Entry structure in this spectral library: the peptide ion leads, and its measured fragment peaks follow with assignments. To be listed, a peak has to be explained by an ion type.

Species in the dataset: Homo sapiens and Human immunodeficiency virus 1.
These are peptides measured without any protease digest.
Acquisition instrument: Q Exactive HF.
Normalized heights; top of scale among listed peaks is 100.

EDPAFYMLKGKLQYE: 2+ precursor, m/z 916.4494
(136.075 13.1) = imm(Y)
(141.102 10.5) = PA-CO internal
(148.060 9.2) = y(1)
(169.097 26.7) = PA internal
(186.124 5.4) = KG internal
(242.150 10.0) = LQ internal
(245.077 9.1) = b(2)
(284.124 5.9) = DPA internal
(311.124 25.8) = y(2)
(311.138 5.2) = FY internal
(316.165 22.3) = PAF internal
(324.119 19.0) = b(3)-H2O
(342.130 5.9) = b(3)
(395.156 25.2) = b(4)-H2O
(413.166 19.0) = b(4)
(421.172 12.7) = y(3)-H2O
(427.302 4.5) = LKGK internal
(439.182 7.6) = y(3)
(479.229 11.5) = PAFY internal
(532.239 4.7) = a(5)
(542.224 13.7) = b(5)-H2O
(552.266 5.1) = y(4)
(560.235 31.7) = b(5)
(610.269 13.3) = PAFYM internal
(680.362 5.9) = y(5)
(705.288 9.0) = b(6)-H2O
(723.298 23.5) = b(6)
(723.352 10.6) = PAFYML internal
(737.382 39.2) = y(6)
(854.337 16.5) = b(7)
(865.477 37.9) = y(7)
(967.422 14.6) = b(8)
(978.560 33.6) = y(8)
(1109.602 46.2) = y(9)
(1272.666 66.6) = y(10)
(1280.636 5.6) = b(11)
(1375.708 6.6) = b(12)-H2O
(1393.720 8.8) = b(12)
(1419.732 35.4) = y(11)
(1490.771 4.5) = y(12)
(1521.776 8.6) = b(13)
(1570.803 8.1) = y(13)-NH3
(1587.823 100.0) = y(13)
(1831.890 73.1) = prec
How sure: 0.99

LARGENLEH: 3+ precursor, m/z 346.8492
(84.045 2.7) = imm(E-H2O)
(86.097 100.0) = imm(L/I)
(102.055 4.9) = imm(E)
(110.071 29.1) = imm(H)
(156.077 60.5) = y(1)
(157.134 4.0) = a(2)
(185.128 1.5) = b(2)
(228.145 1.5) = AR internal
(267.109 9.2) = y(2)-H2O
(285.119 5.3) = y(2)
(398.203 3.6) = y(3)
(414.209 5.8) = ARGE internal
(454.223 4.0) = y(8)-H2O++
(499.299 1.2) = a(5)
(512.246 1.5) = y(4)
(527.293 4.8) = b(5)
(613.341 3.6) = a(6)
(641.336 9.1) = b(6)
(837.382 1.7) = y(7)-NH3
(854.411 4.7) = y(7)
(908.419 14.4) = y(8)-NH3
(925.448 48.3) = y(8)
How sure: 0.90
Close rivals: ARGENLEHL (confidence 0.05)

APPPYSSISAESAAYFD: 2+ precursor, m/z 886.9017
(136.075 100.0) = imm(Y)
(141.102 9.0) = a(2)
(159.076 4.9) = SA internal
(169.097 10.7) = b(2)
(201.087 3.9) = AE internal
(230.113 5.7) = SAA internal
(235.108 4.3) = AY internal
(270.109 4.4) = SAE-H2O internal
(281.113 59.9) = y(2)
(283.144 26.6) = YF-CO internal
(288.119 3.6) = SAE internal
(311.139 21.7) = YF internal
(444.176 8.0) = y(3)
(455.229 6.6) = PPPY internal
(526.264 3.6) = b(5)
(542.260 4.4) = PPPYS internal
(629.296 5.5) = PPPYSS internal
(700.333 11.3) = b(7)
(785.418 4.1) = a(8)
(813.412 14.7) = b(8)
(882.435 4.6) = b(9)-H2O
(900.443 8.3) = b(9)
(971.482 7.1) = b(10)
(1100.522 15.9) = b(11)
(1169.542 32.4) = b(12)-H2O
(1187.553 12.6) = b(12)
(1240.583 20.8) = b(13)-H2O
(1258.595 11.6) = b(13)
(1329.631 55.2) = b(14)
(1492.687 6.2) = b(15)
How sure: 0.98

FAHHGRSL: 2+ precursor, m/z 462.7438
(86.097 2.1) = imm(L/I)
(110.071 51.2) = imm(H)
(120.081 9.7) = imm(F)
(181.108 1.1) = AH-CO internal
(191.118 10.6) = a(2)
(209.103 8.0) = AH internal
(219.113 4.4) = b(2)
(247.130 2.5) = HH-CO internal
(275.125 6.9) = HH internal
(328.177 1.2) = a(3)
(338.161 10.8) = b(3)-H2O
(351.189 1.2) = HGR internal
(356.172 26.7) = b(3)
(375.235 1.4) = y(3)
(432.256 38.5) = y(4)
(465.236 5.9) = a(4)
(488.247 1.3) = HHGR internal
(493.230 2.5) = b(4)
(552.288 2.0) = y(5)-NH3
(569.315 93.9) = y(5)
(688.363 4.1) = y(6)-H2O
(689.348 1.2) = y(6)-NH3
(706.374 100.0) = y(6)
(759.401 1.4) = y(7)-H2O
(776.356 2.4) = b(7)-NH3
(777.411 19.9) = y(7)
(793.385 4.4) = b(7)
(924.479 78.4) = prec
How sure: 0.99